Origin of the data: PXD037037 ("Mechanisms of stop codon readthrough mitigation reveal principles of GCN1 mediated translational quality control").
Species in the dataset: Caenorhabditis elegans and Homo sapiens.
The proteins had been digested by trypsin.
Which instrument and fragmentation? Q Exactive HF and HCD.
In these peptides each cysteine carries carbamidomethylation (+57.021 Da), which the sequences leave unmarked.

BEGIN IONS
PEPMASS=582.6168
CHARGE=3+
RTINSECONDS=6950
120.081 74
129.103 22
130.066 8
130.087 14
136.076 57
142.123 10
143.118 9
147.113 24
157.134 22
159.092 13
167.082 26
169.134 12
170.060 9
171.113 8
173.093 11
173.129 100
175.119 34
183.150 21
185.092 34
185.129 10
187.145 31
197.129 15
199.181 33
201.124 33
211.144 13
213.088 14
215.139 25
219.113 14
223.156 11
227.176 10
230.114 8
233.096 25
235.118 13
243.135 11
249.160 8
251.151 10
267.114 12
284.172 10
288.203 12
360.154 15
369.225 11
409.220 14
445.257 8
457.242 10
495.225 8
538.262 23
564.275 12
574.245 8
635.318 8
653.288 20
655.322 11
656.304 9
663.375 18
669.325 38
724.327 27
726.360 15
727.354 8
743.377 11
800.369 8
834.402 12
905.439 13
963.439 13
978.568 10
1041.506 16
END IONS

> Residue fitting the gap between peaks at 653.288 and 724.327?
The observed gap, 71.039, agrees with the residue mass of alanine (A), 71.037.

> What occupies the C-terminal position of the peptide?
Arginine (R)

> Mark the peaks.
| m/z | ion |
|---|---|
| 120.08 | imm(F) |
| 136.08 | imm(Y) |
| 175.12 | y1 |
| 724.33 | y6 |
| 233.10 | a2 |
| 538.26 | y4 |
| 653.29 | y5 |
| 1041.51 | y9 |
| 409.22 | y3 |
| 905.44 | b8-H2O |
| 834.40 | b7-H2O |
| 743.38 | y13²⁺ |
| 574.25 | b5-H2O |
| 445.26 | internal PPHI |

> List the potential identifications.
EMPPHIFAVADEAYR
Probability correct: 99%

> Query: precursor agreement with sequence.
The expected m/z is 582.6154, making the error +2.4 ppm.

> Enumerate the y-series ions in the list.
y1, y3, y4, y5, y6, y9 and y13.

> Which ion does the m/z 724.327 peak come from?
The peak at m/z 724.327 belongs to y6, i.e. the last 6 residues (ADEAYR), charge 1+.

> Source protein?
Non-muscle myosin heavy chain II (nmy-2, Q22869, Caenorhabditis elegans), residues 150 to 164.